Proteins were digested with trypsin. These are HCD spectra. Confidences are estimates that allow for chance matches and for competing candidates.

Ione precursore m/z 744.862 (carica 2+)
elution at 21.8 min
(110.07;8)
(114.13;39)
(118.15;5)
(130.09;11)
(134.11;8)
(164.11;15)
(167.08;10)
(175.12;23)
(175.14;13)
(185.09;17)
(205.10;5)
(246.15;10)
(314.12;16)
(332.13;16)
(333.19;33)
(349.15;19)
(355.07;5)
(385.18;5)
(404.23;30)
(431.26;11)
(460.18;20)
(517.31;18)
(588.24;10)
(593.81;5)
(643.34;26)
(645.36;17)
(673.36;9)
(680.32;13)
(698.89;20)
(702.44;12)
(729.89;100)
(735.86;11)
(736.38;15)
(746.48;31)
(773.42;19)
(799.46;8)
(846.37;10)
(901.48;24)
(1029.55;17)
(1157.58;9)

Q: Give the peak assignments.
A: 175.12 (y1), 246.15 (y2), 333.19 (y3), 404.23 (y4), 517.31 (y5), 645.36 (y6), 773.42 (y7), 901.48 (y8), 1029.55 (y9), 1157.58 (y10), 332.13 (b3), 460.18 (b4), 588.24 (b5), 314.12 (b3-H2O), 735.86 (parent-H2O²⁺), 385.18 (internal-QQQ)

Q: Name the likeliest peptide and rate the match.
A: [+42.0106]-ASMQQQQQLASAR
Confidence: very strong